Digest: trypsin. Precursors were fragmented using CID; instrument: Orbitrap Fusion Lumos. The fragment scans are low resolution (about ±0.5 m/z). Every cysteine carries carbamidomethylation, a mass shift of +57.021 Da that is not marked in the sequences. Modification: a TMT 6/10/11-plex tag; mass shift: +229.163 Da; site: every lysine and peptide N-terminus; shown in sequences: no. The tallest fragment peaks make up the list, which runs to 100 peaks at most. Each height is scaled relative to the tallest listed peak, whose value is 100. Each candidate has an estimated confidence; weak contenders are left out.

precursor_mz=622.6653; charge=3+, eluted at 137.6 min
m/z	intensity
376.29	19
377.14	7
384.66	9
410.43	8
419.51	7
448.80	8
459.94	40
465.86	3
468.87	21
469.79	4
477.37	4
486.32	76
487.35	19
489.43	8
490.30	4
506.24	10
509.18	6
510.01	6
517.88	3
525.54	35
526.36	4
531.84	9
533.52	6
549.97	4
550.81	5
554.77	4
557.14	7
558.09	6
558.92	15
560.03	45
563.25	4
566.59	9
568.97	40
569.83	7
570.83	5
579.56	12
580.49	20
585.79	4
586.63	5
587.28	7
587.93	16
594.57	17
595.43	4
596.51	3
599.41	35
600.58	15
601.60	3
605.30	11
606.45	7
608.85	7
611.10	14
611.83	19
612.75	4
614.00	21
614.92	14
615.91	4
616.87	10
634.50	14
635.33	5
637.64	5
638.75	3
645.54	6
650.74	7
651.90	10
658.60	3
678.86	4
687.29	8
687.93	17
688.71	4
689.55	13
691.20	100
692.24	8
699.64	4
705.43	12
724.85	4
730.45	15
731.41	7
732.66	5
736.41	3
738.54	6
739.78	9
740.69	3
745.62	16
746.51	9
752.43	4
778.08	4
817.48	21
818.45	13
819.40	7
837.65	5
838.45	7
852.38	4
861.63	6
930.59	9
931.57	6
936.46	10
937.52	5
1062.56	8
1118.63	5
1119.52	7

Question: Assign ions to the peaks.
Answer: y4 = 486.32 | y5 = 599.41 | y6 = 730.45 | y7 = 817.48 | y8 = 930.59 | b3 = 605.30 | b4 = 736.41 | b6 = 936.46 | b7++ = 525.54 | b8++ = 568.97 | b9++ = 634.50 | b10++ = 691.20 | b11++ = 739.78 | b8-H2O++ = 560.03 | prec-H2O+++ = 616.87 | y4 isotope = 487.35 | y5 isotope = 600.58 | y6 isotope = 731.41 | y7 isotope = 818.45 | y8 isotope = 931.57 | b6 isotope = 937.52

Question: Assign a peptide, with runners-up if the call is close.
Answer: TCNMTVLSMLPTLR
Reliability: very high, 99%
Other contenders: -

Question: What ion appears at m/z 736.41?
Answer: Assignment for m/z 736.41: b4, i.e. the first 4 residues (TCNM), charge 1+.

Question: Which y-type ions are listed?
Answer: y4, y5, y6, y7 and y8.